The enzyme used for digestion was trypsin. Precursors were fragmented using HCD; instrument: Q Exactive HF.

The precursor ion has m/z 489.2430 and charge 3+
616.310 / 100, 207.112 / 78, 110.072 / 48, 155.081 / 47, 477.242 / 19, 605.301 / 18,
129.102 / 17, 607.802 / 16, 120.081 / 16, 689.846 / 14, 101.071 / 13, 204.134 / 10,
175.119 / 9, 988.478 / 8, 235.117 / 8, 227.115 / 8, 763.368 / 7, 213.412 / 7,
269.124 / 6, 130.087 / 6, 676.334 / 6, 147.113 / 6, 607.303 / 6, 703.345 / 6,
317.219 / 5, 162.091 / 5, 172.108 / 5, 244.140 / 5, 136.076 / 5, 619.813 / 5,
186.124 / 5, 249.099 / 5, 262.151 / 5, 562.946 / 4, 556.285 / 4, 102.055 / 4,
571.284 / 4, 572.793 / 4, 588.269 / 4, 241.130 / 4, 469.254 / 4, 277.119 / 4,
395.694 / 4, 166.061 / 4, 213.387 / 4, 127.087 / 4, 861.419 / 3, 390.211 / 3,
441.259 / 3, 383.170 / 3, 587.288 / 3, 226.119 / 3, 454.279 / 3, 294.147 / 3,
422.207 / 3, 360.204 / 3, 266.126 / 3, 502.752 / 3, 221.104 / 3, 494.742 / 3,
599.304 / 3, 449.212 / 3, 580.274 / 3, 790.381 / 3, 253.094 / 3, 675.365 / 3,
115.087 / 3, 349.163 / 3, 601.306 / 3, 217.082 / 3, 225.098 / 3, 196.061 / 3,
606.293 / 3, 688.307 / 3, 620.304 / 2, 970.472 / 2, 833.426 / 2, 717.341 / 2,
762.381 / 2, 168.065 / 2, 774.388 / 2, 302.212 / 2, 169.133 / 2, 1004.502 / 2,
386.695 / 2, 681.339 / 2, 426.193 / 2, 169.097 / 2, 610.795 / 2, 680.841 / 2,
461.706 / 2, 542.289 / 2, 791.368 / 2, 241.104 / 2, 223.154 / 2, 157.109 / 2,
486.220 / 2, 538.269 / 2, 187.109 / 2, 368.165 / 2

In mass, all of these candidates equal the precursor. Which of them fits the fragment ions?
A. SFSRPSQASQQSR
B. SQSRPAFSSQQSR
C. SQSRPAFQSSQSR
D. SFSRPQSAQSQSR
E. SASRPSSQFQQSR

D
The counts of b and y ions that match are 13 for A, 8 for B, 7 for C, 16 for D and 4 for E.

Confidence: high, 99%
Peak assignments: Imm-Q at 101.07, Imm-F at 120.08, y1-H2O at 157.11, y1 at 175.12, a2 at 207.11, int(PQ) at 226.12, y2-H2O at 244.14, y2 at 262.15, a3 at 294.15, b7-H2O++ at 386.70, y3 at 390.21, b7++ at 395.69, b8-H2O++ at 422.21, int(SRPQ) at 469.25, y4 at 477.24, y9++ at 494.74, y10++ at 572.79, y5-H2O at 587.29, y5-NH3 at 588.27, y5 at 605.30, y11-H2O++ at 607.30, y11-NH3++ at 607.80, y11++ at 616.31, y6 at 676.33, y12-H2O++ at 680.84, y12-H2O++ 13C at 681.34, y12++ at 689.85, b6 at 703.35, y7 at 763.37, b7 at 790.38, a8 at 833.43, b8 at 861.42, y9-H2O at 970.47, y9 at 988.48